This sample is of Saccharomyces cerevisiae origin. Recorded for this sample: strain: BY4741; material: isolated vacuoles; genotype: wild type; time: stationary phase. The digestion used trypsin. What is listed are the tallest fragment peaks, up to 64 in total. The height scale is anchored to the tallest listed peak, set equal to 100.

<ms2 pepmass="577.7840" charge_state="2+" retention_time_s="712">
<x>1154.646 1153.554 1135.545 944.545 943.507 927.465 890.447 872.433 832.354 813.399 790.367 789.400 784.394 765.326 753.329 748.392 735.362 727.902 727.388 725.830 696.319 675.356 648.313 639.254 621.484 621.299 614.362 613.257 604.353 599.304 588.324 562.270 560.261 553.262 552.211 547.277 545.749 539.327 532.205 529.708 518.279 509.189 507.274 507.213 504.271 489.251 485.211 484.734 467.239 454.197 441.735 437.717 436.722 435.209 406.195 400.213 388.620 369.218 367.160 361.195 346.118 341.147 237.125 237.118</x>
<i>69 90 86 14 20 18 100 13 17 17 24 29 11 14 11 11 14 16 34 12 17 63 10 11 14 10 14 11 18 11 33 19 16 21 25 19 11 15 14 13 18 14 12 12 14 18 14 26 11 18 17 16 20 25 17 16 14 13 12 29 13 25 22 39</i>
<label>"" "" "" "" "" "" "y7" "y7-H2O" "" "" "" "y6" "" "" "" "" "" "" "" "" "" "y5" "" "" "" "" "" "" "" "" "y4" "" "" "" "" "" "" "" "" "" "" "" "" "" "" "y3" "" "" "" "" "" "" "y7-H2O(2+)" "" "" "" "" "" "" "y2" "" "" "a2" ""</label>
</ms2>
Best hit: TYTNSVQWR
Reliability: 0.99
Formula: C51H75N15O16; Calculated mass: 1153.5516 Da; Intensity explained: 23%; Cleavages seen: 6 of 8; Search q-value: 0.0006; From protein: Low-affinity glucose transporter HXT4 (HXT4, P32467); Position in protein: 234-242; Observed mass: 1153.553 Da